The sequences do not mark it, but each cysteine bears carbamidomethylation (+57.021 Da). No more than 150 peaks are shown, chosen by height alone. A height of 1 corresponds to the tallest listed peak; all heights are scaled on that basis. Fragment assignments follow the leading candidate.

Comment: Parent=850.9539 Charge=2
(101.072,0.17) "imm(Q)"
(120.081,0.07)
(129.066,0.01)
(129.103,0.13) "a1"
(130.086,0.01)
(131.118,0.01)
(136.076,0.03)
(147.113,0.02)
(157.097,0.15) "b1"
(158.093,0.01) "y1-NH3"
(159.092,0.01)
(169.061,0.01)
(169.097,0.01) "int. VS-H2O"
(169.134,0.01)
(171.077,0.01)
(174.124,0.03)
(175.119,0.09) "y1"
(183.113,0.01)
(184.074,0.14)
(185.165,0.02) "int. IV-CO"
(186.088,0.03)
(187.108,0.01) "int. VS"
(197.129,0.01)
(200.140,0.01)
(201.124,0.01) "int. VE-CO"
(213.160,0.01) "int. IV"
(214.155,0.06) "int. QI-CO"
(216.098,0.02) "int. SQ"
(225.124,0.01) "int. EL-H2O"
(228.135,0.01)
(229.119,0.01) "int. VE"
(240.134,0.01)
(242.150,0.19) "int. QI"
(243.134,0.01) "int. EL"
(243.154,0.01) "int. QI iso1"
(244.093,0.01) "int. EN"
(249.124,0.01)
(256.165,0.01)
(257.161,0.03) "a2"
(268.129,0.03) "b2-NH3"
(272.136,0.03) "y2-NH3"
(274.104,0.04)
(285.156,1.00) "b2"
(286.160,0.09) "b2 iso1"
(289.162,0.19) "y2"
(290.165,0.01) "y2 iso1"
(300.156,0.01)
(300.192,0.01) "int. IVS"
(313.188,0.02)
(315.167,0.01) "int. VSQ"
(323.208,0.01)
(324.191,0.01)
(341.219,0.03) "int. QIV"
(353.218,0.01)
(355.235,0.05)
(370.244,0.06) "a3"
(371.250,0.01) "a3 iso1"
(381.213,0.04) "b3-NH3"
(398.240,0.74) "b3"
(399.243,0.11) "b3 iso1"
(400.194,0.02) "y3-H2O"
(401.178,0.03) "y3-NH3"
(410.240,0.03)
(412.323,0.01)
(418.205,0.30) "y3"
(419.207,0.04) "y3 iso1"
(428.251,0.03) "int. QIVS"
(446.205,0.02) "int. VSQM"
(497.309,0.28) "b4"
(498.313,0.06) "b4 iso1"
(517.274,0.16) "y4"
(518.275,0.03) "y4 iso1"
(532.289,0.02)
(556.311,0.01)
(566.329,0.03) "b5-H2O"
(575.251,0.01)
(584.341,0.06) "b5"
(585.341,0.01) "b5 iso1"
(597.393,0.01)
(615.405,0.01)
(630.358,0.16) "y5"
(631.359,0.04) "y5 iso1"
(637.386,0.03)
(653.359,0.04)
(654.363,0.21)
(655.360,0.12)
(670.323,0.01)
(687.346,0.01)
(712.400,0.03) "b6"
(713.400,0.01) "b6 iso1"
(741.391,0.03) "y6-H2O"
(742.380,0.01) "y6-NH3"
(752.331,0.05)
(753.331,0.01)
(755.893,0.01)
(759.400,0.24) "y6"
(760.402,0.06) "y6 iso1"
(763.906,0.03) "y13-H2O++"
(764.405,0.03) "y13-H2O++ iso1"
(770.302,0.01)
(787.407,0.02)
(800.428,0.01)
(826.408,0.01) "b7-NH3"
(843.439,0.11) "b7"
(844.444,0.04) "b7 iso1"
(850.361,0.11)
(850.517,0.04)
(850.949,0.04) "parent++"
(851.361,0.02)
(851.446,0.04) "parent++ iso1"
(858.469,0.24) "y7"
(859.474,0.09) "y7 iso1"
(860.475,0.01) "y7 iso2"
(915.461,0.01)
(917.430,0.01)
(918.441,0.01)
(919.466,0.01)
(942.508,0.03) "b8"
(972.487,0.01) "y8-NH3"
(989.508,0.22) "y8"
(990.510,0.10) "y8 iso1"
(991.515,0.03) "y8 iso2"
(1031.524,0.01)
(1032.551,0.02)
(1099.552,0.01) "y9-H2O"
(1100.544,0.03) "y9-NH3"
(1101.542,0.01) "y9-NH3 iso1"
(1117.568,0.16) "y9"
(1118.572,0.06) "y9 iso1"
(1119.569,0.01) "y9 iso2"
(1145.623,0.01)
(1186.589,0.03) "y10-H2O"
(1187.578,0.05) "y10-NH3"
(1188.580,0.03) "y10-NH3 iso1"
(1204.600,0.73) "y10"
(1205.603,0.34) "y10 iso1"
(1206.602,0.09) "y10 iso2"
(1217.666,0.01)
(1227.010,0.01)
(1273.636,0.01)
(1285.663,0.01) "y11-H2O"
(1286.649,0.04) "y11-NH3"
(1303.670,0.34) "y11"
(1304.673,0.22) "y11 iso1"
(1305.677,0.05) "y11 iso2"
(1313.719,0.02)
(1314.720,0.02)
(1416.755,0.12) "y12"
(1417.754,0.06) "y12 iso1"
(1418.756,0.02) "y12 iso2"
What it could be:
- [Carbamyl]-IQIVSQMVELVENR: high
Chemical formula: C72H125N21O24S
Calculated monoisotopic mass: 1699.8927 Da
Bond coverage: 13 of 13
Protein match: Inhibitor of growth protein 1 (ING1, Q9UK53)
Position in protein: 232-245
Organism: Homo sapiens
Measured neutral mass: 1699.893 Da

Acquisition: In terms of species, the sample is from Homo sapiens. Sample details: material: bladder tissue; method: LC-MS/MS, Q Exactive HF. Proteins were digested with trypsin. Precursors were fragmented using HCD.